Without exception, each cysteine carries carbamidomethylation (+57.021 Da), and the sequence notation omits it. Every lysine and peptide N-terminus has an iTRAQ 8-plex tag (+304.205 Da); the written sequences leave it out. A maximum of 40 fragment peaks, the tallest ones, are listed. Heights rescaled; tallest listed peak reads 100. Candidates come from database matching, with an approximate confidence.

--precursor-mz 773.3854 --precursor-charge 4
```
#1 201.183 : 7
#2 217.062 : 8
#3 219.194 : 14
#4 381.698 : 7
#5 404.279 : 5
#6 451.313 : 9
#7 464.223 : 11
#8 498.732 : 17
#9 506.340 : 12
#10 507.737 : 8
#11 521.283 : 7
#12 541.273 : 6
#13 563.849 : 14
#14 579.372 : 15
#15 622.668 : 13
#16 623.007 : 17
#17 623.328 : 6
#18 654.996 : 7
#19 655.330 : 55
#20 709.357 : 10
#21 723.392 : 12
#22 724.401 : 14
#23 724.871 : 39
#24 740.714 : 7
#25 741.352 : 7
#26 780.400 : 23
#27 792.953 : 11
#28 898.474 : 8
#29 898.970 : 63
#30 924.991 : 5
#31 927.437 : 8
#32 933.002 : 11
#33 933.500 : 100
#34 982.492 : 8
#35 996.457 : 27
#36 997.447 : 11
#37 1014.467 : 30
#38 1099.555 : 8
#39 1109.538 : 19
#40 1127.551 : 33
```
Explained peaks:
  451.313 y1 +K
  579.372 y3 +GA
  506.340 y4++ +K
  563.849 y5++ +D
  792.953 y9++
  982.492 y12++ +PS[+79.9663]D
  655.330 y12+++
  521.283 b2 +TD
  709.357 b4 +TS
  780.400 b5 +A
  927.437 b6 +M[+15.9949]
  1014.467 b7 +S
  1127.551 b8 +I
  933.500 y12-H3PO4++
  996.457 b7-H2O
  1109.538 b8-H2O
  1099.555 a8
  997.447 b7-H2O M+1
Peptide call: TDTSAM[+15.9949]SIPS[+79.9663]DSEEIDKGAK [80%]; TDTSAM[+15.9949]SIPSDS[+79.9663]EEIDKGAK [20%]
Positional isomers that this scan does not fully resolve.

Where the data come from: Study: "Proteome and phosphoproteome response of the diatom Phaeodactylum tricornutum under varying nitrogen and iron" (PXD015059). Organism(s): Phaeodactylum tricornutum. Sample details: material: cells; fraction: fraction 2. The mass spectrometer was LTQ Orbitrap Velos.